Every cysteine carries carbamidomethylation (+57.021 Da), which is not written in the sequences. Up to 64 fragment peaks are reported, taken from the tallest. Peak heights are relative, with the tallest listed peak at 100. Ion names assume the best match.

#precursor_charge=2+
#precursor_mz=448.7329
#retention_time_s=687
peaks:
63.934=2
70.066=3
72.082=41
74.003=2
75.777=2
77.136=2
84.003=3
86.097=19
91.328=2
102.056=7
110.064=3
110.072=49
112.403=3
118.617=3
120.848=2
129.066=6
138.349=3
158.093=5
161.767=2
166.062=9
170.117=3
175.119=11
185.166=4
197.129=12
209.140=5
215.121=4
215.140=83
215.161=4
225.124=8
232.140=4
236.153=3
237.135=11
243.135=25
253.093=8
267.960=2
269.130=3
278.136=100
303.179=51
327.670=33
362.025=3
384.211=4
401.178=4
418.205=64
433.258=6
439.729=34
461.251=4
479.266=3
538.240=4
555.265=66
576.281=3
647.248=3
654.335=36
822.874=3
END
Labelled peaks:
* 175.119 = y1 +R
* 232.140 = y2 +G
* 303.179 = y3 +A
* 418.205 = y4 +D
* 555.265 = y5 +H
* 278.136 = y5++
* 654.335 = y6 +V
* 327.670 = y6++
* 384.211 = y7++ +I
* 243.135 = b2 +EI
* 479.266 = b4 +VH
* 158.093 = y1-NH3
* 401.178 = y4-NH3
* 538.240 = y5-NH3
* 269.130 = y5-H2O++
* 225.124 = b2-H2O
* 461.251 = b4-H2O
* 576.281 = b5-H2O
* 102.056 = a1
* 215.140 = a2
* 439.729 = parent-H2O++
* 129.066 = internal AG
* 209.140 = internal VH-CO
* 237.135 = internal VH
* 253.093 = internal HD
* 72.082 = V immonium
* 86.097 = L/I immonium
* 110.072 = H immonium
First choice: EIVHDAGR, firm, 99%
Elemental formula: C37H61N13O13
Theoretical neutral mass: 895.4512 Da
Mass error: +0.1 ppm
Matched intensity: 89%
Backbone bonds with an ion: 7 of 7
From protein: Uncharacterized protein (FUG_LOCUS245058, A0A679NLN3)
Measured neutral mass: 895.451 Da

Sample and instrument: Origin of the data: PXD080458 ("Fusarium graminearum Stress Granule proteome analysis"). Species: Fusarium graminearum. Sample details: extract: stress granule-enriched fraction. The peptides come from proteins digested with trypsin. Run on Q Exactive.